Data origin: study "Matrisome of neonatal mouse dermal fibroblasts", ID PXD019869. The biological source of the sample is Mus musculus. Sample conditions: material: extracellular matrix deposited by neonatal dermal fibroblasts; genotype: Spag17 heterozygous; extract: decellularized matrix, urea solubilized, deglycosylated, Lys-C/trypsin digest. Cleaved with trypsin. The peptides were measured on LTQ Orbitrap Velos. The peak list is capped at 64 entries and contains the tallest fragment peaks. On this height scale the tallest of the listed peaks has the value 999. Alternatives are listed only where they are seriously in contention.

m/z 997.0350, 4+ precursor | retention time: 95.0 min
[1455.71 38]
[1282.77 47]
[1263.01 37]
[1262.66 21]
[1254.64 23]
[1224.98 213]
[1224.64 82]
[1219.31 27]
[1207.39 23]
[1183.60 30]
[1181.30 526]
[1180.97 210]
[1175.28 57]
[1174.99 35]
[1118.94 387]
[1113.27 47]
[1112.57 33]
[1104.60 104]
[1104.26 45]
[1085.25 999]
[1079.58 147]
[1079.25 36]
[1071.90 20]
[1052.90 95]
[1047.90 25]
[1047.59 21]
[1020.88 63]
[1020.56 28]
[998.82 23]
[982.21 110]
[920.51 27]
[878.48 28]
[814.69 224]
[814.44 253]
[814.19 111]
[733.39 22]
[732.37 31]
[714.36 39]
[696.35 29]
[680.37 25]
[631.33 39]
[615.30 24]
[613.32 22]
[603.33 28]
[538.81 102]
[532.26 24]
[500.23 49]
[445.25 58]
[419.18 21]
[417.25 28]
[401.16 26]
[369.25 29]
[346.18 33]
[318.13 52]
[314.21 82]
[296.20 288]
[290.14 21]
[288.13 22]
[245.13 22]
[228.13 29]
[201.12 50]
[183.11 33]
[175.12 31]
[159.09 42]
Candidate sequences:
#1 VTIMWTPPDSVVSGYRVEVLPVSLPGEHGQRLPVNR (good, 90%)
Modifications: none; Formula: C179H286N50O51S; Precursor mass error: +1.6 ppm; Share of listed intensity explained: 70%; Bond coverage: 14 of 35; Protein: Fibronectin (Fn1, P11276); Organism: Mus musculus; Neutral mass: 3984.111 Da; Stretches of unproven order: V1-T2, S10-L20, P21-L24, H28-N35
Marked peaks: 175.12 [y1] | 538.81 [y9^2] | 603.33 [y10^2] | 1262.66 [y11] | 680.37 [y12^2] | 878.48 [y16^2] | 982.21 [y27^3] | 1020.56 [y28^3] | 1052.90 [y29^3] | 1085.25 [y30^3] | 1118.94 [y31^3] | 1180.97 [y32^3] | 1224.64 [y33^3] | 201.12 [b2] | 314.21 [b3] | 445.25 [b4] | 631.33 [b5] | 732.37 [b6] | 183.11 [b2-18] | 296.20 [b3-18] | 613.32 [b5-18] | 714.36 [b6-18] | 417.25 [a4] | 245.13 [int IM] | 288.13 [int WT] | 318.13 [int MW] | 346.18 [int TIM] | 401.16 [int MWT-18] | 419.18 [int MWT] | 532.26 [int TIMW] | 159.09 [immonium W] | 1020.88 [y28^3+i] | 1181.30 [y32^3+i] | 1224.98 [y33^3+i]